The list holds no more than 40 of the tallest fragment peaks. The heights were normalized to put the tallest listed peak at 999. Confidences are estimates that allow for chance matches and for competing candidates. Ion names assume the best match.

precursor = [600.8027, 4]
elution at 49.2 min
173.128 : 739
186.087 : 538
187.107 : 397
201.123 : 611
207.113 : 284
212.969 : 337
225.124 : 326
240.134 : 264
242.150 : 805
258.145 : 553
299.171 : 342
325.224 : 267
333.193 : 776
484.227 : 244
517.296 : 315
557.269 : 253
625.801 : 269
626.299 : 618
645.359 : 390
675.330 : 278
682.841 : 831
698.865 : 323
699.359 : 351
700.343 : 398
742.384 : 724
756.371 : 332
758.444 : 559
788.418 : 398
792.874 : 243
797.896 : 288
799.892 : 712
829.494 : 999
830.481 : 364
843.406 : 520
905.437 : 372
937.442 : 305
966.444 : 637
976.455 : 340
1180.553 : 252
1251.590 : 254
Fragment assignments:
ion	m/z
y2	333.193
y7	905.437
y9²⁺	557.269
y12²⁺	698.865
y13²⁺	742.384
y16²⁺	937.442
b2	242.150
y14-NH3²⁺	797.896
b2-NH3	225.124
internal SGI-H2O	240.134
internal SGI	258.145
Peptide candidates: {"LQATLDM(+15.99)QSGIIHAAEEKDWK": "90%"}
Elemental formula: C104H166N28O35S; Calculated monoisotopic mass: 2399.1791 Da; Error: +1.1 ppm; Matched intensity: 28%; Bonds covered: 7 of 20; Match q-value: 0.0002; Species: Bos taurus; Residues the ladder does not order: L1-Q2, A3-L5, D6-Q8, G10-I12, H13-A14, A15-D19, W20-K21

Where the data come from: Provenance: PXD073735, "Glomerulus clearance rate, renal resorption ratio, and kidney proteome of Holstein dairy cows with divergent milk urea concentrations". This one is from Bos taurus. Sample conditions: strain: German Holstein; material: kidney cortex and medulla; medium: total mixed ration, 15% crude protein. Peptides were produced with trypsin as the protease. Acquisition was done on Q Exactive HF.